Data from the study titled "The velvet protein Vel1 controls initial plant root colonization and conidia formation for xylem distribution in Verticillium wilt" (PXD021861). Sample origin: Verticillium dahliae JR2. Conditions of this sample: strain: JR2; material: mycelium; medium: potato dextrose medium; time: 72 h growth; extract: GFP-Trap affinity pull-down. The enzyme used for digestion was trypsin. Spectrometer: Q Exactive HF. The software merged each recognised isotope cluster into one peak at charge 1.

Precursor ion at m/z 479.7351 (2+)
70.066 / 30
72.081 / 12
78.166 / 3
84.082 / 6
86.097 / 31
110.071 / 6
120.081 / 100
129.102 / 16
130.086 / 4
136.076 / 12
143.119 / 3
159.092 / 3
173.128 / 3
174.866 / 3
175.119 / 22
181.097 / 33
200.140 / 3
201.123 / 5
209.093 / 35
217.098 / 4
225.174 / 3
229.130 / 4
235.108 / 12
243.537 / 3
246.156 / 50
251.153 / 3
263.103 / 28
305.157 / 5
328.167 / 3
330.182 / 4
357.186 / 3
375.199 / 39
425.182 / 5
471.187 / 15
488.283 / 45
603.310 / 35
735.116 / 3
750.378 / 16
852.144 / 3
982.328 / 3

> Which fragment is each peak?
y1 +R = 175.119 | y2 +A = 246.156 | y3 +E = 375.199 | y4 +L = 488.283 | y5 +D = 603.310 | y6 +F = 750.378 | b2 +[-17.0265]-QP = 209.093 | b4 +FD = 471.187 | y2-NH3 = 229.130 | y3-H2O = 357.186 | a2 = 181.097 | a3 = 328.167 | int FD-CO = 235.108 | int FD = 263.103 | immonium P = 70.066 | immonium L/I = 86.097 | immonium F = 120.081

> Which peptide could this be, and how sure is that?
[-17.0265]-QPFDLEAR - 0.99

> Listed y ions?
y1, y2, y3, y4, y5 and y6.

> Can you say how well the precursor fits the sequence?
With a calculated m/z of 479.7351, the error comes to +0.1 ppm.

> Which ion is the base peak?
m/z 120.081 represents immonium F, namely the immonium ion of phenylalanine.